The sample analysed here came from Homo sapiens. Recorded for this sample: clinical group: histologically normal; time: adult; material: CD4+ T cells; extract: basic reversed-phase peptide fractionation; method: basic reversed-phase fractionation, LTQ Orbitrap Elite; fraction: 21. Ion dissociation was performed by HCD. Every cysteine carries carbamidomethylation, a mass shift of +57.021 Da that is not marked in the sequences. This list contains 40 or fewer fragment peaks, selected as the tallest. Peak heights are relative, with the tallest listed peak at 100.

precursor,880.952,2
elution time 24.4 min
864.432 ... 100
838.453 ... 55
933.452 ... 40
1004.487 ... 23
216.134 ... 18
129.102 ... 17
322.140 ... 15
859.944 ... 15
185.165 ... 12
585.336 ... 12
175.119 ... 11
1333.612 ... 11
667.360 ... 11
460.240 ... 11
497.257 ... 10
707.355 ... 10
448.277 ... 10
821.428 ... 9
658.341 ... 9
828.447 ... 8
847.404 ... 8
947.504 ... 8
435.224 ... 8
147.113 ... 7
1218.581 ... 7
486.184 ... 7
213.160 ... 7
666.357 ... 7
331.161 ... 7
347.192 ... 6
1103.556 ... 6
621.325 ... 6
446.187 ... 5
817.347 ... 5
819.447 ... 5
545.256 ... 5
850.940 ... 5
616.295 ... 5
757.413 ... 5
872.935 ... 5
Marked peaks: 129.102 -> y1-H2O, 147.113 -> y1, 185.165 -> a2, 213.160 -> b2, 331.161 -> int SKD, 446.187 -> int SKDD, 448.277 -> y4, 486.184 -> int PESGD, 658.341 -> b6, 707.355 -> y7, 757.413 -> b7, 828.447 -> b8, 933.452 -> y9, 1004.487 -> y10, 1103.556 -> y11, 1218.581 -> y12, 1333.612 -> y13
Hits:
1. VLSKDDVAPESGDTTVK (confidence 99%)
Theoretical neutral mass: 1759.8840 Da | Explained intensity: 36% | Cleavages seen: 9 of 16 | Source protein: Ribosomal L1 domain-containing protein 1 (RSL1D1, O76021) | Residues: 315-331 | Organism: Homo sapiens | Precursor neutral mass: 1759.889 Da | Stretches of unproven order: V1-L2, S3-K4, P9-E10, S11-D13, T14-V16